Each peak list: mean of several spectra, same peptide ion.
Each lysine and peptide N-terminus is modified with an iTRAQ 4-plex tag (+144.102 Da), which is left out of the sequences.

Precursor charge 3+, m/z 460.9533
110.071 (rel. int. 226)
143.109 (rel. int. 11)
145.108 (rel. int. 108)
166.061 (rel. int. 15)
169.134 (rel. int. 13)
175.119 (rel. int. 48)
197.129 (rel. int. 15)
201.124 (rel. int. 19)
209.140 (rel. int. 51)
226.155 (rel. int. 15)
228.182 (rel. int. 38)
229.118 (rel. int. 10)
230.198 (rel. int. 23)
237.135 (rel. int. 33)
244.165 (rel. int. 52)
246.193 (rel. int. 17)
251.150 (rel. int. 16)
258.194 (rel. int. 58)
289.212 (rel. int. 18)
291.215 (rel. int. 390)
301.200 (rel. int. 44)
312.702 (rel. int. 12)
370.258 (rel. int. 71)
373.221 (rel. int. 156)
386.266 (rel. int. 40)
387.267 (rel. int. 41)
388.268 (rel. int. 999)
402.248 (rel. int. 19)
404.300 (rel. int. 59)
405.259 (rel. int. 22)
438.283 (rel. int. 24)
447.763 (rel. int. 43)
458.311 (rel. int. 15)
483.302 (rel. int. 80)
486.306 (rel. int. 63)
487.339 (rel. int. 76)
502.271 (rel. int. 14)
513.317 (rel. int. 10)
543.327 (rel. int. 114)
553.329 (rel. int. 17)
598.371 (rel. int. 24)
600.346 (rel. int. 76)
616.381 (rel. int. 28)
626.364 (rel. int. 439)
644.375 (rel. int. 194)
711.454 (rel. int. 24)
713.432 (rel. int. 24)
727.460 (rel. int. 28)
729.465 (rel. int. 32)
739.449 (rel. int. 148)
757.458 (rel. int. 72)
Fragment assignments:
388.268	y2
626.364	b5-18
291.215	y1
110.071	immonium H
644.375	b5
373.221	b2
739.449	b6-18
543.327	b4
145.108	tag ion
487.339	y3
757.458	b6
370.258	y2-18
486.306	b3
258.194	b1
209.140	internal-HV-28
447.763	b7^2
237.135	internal-HV
729.465	a6
616.381	a5
230.198	a1
201.124	internal-DL-28
553.329	y9-18^2
251.150	internal-IH
197.129	internal-VP
458.311	a3
169.134	internal-VP-28
312.702	y4^2
229.118	internal-DL
Sequences that fit:
#1 LDLGTIHVPK: secure, 99%
Theoretical neutral mass: 1379.8380 Da; Intensity explained: 82%; Bonds covered: 9 of 9; Protein: Serine-repeat antigen protein 6 (SERA6, Q9TY96); Residues: 870-879; Stretches of unproven order: none

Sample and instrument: The sample was prepared from Plasmodium falciparum. Fragmentation was carried out by HCD.